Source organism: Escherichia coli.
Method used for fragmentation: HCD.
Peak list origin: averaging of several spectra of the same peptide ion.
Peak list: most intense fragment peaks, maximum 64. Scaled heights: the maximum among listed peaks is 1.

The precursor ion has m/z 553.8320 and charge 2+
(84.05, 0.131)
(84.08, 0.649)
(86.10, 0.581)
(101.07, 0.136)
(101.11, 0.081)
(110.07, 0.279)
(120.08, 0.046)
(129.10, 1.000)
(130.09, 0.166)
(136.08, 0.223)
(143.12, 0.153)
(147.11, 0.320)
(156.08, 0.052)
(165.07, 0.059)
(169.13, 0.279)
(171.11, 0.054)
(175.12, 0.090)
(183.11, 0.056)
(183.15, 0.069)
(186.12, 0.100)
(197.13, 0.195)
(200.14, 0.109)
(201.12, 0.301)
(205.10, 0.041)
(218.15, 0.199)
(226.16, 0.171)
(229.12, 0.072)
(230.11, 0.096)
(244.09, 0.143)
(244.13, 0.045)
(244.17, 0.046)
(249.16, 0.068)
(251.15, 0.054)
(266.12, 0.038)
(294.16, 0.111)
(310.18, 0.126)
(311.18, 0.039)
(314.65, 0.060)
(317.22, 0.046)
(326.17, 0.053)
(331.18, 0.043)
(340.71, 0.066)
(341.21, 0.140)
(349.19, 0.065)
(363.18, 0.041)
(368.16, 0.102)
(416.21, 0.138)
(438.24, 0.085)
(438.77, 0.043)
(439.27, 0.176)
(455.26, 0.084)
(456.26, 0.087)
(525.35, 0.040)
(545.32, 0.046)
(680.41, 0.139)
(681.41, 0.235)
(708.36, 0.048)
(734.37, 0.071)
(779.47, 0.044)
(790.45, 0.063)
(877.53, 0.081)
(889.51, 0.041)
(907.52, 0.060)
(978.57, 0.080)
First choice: KAQTFTLVAK [99%]
Chemical formula: C51H87N13O14
Share of listed intensity explained: 49%
Backbone bonds with an ion: 6 of 9
Organism: Escherichia coli
Order not shown by the fragments: T4-L7
Fragment matches:
(84.05, 0.131) Q-NH3 immonium
(84.08, 0.649) K-NH3 immonium
(86.10, 0.581) L/I immonium
(101.07, 0.136) Q immonium
(101.11, 0.081) a1
(110.07, 0.279) n/a
(120.08, 0.046) F immonium
(129.10, 1.000) y1-H2O
(130.09, 0.166) y1-NH3
(136.08, 0.223) n/a
(143.12, 0.153) n/a
(147.11, 0.320) y1
(156.08, 0.052) n/a
(165.07, 0.059) n/a
(169.13, 0.279) n/a
(171.11, 0.054) n/a
(175.12, 0.090) n/a
(183.11, 0.056) b2-NH3
(183.15, 0.069) n/a
(186.12, 0.100) n/a
(197.13, 0.195) n/a
(200.14, 0.109) b2
(201.12, 0.301) y2-NH3
(205.10, 0.041) n/a
(218.15, 0.199) y2
(226.16, 0.171) n/a
(229.12, 0.072) n/a
(230.11, 0.096) n/a
(244.09, 0.143) n/a
(244.13, 0.045) n/a
(244.17, 0.046) n/a
(249.16, 0.068) n/a
(251.15, 0.054) n/a
(266.12, 0.038) n/a
(294.16, 0.111) n/a
(310.18, 0.126) n/a
(311.18, 0.039) b3-NH3
(314.65, 0.060) n/a
(317.22, 0.046) y3
(326.17, 0.053) n/a
(331.18, 0.043) n/a
(340.71, 0.066) n/a
(341.21, 0.140) n/a
(349.19, 0.065) n/a
(363.18, 0.041) n/a
(368.16, 0.102) n/a
(416.21, 0.138) n/a
(438.24, 0.085) n/a
(438.77, 0.043) n/a
(439.27, 0.176) n/a
(455.26, 0.084) n/a
(456.26, 0.087) n/a
(525.35, 0.040) n/a
(545.32, 0.046) prec-NH3++
(680.41, 0.139) n/a
(681.41, 0.235) n/a
(708.36, 0.048) n/a
(734.37, 0.071) n/a
(779.47, 0.044) y7
(790.45, 0.063) b7
(877.53, 0.081) n/a
(889.51, 0.041) b8
(907.52, 0.060) y8
(978.57, 0.080) y9